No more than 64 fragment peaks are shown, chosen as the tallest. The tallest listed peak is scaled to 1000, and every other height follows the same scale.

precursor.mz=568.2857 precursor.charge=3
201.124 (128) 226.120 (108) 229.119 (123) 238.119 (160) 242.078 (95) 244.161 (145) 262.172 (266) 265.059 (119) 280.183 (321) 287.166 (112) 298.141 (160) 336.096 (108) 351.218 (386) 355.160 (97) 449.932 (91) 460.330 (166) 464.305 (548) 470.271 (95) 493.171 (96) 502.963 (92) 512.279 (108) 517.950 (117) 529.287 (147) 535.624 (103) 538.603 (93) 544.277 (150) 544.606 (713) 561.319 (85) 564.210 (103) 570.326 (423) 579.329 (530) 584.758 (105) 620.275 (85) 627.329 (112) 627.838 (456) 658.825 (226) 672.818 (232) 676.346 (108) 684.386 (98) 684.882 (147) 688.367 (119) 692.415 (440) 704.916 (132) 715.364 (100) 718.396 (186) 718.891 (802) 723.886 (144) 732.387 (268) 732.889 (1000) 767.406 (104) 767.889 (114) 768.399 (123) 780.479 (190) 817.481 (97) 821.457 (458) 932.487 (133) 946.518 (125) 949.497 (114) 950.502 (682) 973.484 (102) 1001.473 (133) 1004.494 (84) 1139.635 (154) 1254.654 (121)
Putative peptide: APS(+79.97)IDGK(+4.03)EELDLAEK(+4.03) (near certain)
Modifications: phosphorylation on S3, a SILAC label on K7 and a SILAC label on K15
Matched intensity: 59%
Bonds covered: 12 of 14
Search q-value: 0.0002
Source protein: Bromodomain-containing protein 8 (BRD8, Q9H0E9)
Protein positions: 385-399
Neutral mass: 1701.835 Da
Order taken from the database: G6-K7, E14-K15
Fragment assignments:
201.124 (128)(internal ID-28) 226.120 (108)(none) 229.119 (123)(internal ID) 238.119 (160)(b3-98) 242.078 (95)(none) 244.161 (145)(none) 262.172 (266)(y2-18) 265.059 (119)(internal PS(+79.97)) 280.183 (321)(y2) 287.166 (112)(none) 298.141 (160)(none) 336.096 (108)(b3) 351.218 (386)(y3) 355.160 (97)(none) 449.932 (91)(none) 460.330 (166)(none) 464.305 (548)(y4) 470.271 (95)(none) 493.171 (96)(internal PS(+79.97)ID) 502.963 (92)(none) 512.279 (108)(none) 517.950 (117)(none) 529.287 (147)(none) 535.624 (103)(precursor-98^3) 538.603 (93)(none) 544.277 (150)(none) 544.606 (713)(y14^3) 561.319 (85)(y5-18) 564.210 (103)(b5) 570.326 (423)(y10^2) 579.329 (530)(y5) 584.758 (105)(none) 620.275 (85)(b11^2) 627.329 (112)(none) 627.838 (456)(y11^2) 658.825 (226)(none) 672.818 (232)(none) 676.346 (108)(none) 684.386 (98)(y12^2) 684.882 (147)(y12^2+i) 688.367 (119)(none) 692.415 (440)(y6) 704.916 (132)(none) 715.364 (100)(none) 718.396 (186)(none) 718.891 (802)(y13-98^2) 723.886 (144)(none) 732.387 (268)(none) 732.889 (1000)(none) 767.406 (104)(y14-98^2) 767.889 (114)(y13^2) 768.399 (123)(none) 780.479 (190)(none) 817.481 (97)(none) 821.457 (458)(y7) 932.487 (133)(y8-18) 946.518 (125)(none) 949.497 (114)(none) 950.502 (682)(y8) 973.484 (102)(none) 1001.473 (133)(none) 1004.494 (84)(none) 1139.635 (154)(y10) 1254.654 (121)(y11)

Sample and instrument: Taxon: Homo sapiens. Sample conditions: strain: Jurkat (CD22BBz CAR clone) co-incubated with NALM6; material: cells; time: 15 min co-incubation; extract: phosphopeptides (TiO2 and Fe-NTA enrichment); fraction: high pH fraction 11. Digestion protease: trypsin. Recorded with HCD fragmentation (instrument: Q Exactive HF-X).